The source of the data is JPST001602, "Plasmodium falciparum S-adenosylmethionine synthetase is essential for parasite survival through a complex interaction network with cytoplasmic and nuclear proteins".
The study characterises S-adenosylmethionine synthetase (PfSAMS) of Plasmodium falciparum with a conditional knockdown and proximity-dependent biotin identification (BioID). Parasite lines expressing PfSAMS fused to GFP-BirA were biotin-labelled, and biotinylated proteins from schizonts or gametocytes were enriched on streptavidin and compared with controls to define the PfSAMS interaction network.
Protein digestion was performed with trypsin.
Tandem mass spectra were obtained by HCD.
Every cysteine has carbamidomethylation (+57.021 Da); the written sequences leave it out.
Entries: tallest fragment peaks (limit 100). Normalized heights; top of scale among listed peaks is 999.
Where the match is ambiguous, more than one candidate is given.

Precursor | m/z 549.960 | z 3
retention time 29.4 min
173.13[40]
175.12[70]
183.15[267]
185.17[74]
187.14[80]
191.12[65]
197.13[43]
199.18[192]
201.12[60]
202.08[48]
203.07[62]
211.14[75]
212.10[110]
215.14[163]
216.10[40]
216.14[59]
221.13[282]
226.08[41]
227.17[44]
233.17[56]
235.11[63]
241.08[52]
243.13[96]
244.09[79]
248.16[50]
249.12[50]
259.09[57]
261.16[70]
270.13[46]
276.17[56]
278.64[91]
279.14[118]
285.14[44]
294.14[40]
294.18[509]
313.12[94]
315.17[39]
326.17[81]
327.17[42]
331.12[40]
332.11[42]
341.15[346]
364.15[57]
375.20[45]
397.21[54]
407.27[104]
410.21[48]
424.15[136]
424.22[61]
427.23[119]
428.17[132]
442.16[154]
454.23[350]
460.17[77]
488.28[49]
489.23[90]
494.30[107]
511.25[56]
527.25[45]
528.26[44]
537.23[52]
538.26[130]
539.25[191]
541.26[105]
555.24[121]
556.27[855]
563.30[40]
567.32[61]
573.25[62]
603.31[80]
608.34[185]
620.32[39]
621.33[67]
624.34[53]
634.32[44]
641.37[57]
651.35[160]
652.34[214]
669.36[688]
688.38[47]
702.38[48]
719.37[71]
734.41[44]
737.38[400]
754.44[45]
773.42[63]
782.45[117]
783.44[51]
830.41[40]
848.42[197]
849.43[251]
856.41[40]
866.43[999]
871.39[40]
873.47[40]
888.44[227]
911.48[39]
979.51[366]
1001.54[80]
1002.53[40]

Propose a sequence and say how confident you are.
KSPNELIEENSIFK
Confidence: 99%

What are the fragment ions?
int SI-CO 173.13 | int LI-CO 199.18 | int SI 201.12 | int NS 202.08 | int PN 212.10 | int EL-CO 215.14 | int NE-CO 216.10 | b2+ 216.14 | int NE-H2O 226.08 | int LI 227.17 | int EE-H2O 241.08 | int EL 243.13 | int NE 244.09 | int EE 259.09 | b5-NH3++ 270.13 | y2-H2O+ 276.17 | b5++ 278.64 | y2+ 294.18 | int ENS-H2O 313.12 | int NSI 315.17 | b6-H2O++ 326.17 | int ENS 331.12 | int PNE 341.15 | y3+ 407.27 | b4-NH3+ 410.21 | b4+ 427.23 | int PNEL 454.23 | int EENS 460.17 | y4+ 494.30 | b5-H2O+ 538.26 | b5-NH3+ 539.25 | b5+ 556.27 | int PNELI 567.32 | y5+ 608.34 | a6+ 641.37 | b6-H2O+ 651.35 | b6-NH3+ 652.34 | b6+ 669.36 | y6-H2O+ 719.37 | y6+ 737.38 | a7+ 754.44 | b7+ 782.45 | y7-H2O+ 848.42 | y7+ 866.43 | b8+ 911.48 | y8+ 979.51

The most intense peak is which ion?
m/z 866.43 is assigned as y7+, that is, the last 7 residues (EENSIFK), charge 1+.

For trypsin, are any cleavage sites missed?
The chain stayed uncut after K1, which makes 1.